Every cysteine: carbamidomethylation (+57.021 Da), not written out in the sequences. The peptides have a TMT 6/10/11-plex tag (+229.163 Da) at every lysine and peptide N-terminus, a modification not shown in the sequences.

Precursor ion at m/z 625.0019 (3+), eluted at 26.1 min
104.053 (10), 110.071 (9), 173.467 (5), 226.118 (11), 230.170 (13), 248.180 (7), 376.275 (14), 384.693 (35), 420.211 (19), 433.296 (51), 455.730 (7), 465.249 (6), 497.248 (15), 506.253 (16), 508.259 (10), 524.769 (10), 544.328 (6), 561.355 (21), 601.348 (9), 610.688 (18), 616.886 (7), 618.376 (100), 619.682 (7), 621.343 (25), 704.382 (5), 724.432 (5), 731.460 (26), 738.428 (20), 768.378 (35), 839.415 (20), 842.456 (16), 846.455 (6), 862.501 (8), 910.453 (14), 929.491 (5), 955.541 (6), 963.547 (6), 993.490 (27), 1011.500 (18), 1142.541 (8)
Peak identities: [(104.053, "imm(M)"), (230.170, "cleaved tag"), (376.275, "y1"), (433.296, "y2"), (508.259, "b2"), (544.328, "y3-NH3"), (561.355, "y3"), (601.348, "y4-NH3"), (618.376, "y4"), (621.343, "b3"), (704.382, "b4-CH4SO"), (731.460, "y5"), (768.378, "b4"), (839.415, "b5"), (846.455, "b6-CH4SO"), (862.501, "y6"), (910.453, "b6"), (963.547, "y7"), (993.490, "b7-H2O"), (1011.500, "b7"), (1142.541, "b8")]
Assignment: YDLM[Oxidation]AATMLGQGK (prob. 99%)
Precursor mass error: -2.8 ppm | Cleavages seen: 11 of 12 | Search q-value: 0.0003 | Protein's organism: Chaetomium thermophilum | Measured neutral mass: 1871.984 Da

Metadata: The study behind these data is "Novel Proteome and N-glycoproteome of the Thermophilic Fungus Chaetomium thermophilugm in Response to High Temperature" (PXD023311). Sample organism: Thermochaetoides thermophila. Conditions of this sample: strain: CGMCC 3.17990; material: mycelium; medium: CCM medium; time: 3 days growth; temperature: 30, 50 and 55 °C mixed in one TMT set; fraction: 13. Proteins were cut into peptides with trypsin. Instrument: Q Exactive Plus (fragmentation by HCD).